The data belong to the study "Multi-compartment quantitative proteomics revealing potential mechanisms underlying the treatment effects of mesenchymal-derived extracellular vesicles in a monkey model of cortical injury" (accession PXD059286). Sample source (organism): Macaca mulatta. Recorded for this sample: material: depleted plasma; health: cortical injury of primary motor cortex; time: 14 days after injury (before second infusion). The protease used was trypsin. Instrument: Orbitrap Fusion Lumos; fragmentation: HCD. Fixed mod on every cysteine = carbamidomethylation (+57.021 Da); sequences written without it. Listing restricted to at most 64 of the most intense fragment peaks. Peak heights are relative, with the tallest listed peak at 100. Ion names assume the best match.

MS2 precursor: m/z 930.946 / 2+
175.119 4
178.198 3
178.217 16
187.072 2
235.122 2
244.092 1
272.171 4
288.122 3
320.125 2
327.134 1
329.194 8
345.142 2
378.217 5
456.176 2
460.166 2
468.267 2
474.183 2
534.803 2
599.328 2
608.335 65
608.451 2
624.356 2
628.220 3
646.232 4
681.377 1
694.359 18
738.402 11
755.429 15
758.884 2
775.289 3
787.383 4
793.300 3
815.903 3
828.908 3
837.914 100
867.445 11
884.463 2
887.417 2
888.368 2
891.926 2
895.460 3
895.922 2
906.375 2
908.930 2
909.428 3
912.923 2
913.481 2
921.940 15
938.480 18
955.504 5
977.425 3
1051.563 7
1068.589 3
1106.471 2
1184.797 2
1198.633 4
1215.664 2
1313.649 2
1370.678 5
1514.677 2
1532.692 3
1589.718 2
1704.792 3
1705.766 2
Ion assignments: 175.119 y1, 187.072 b2, 244.092 GEG internal, 272.171 y2, 288.122 b3, 320.125 GDF internal, 327.134 b4-H2O, 329.194 y3, 345.142 b4, 456.176 b5-H2O, 468.267 y4-NH3, 474.183 b5, 534.803 y11^2, 599.328 y12-H2O^2, 608.335 y12^2, 624.356 y6-NH3, 628.220 b7-H2O, 646.232 b7, 681.377 y7-NH3, 694.359 y14^2, 738.402 y8-NH3, 755.429 y8, 758.884 y15^2, 775.289 b8-H2O, 787.383 y16^2, 793.300 b8, 828.908 y17-H2O^2, 837.914 y17^2, 867.445 y9-NH3, 884.463 y9, 888.368 b9-H2O, 906.375 b9, 921.940 prec-H2O^2, 938.480 y10-NH3, 955.504 y10, 977.425 b10, 1051.563 y11-NH3, 1068.589 y11, 1106.471 b11, 1198.633 y12-NH3, 1215.664 y12, 1313.649 y13-NH3, 1370.678 y14-NH3, 1514.677 b16-H2O, 1532.692 b16, 1589.718 b17
Putative IDs:
- ADTGEGDFLAEGGGVRGPR	99%
Calculated monoisotopic mass: 1859.8762 Da
Explained intensity: 86%
Cleavages seen: 12 of 18
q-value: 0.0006
Protein: Fibrinogen alpha chain (FGA, F6UZ60)
Taxon: Macaca mulatta
Cleavage: one end was not made by the enzyme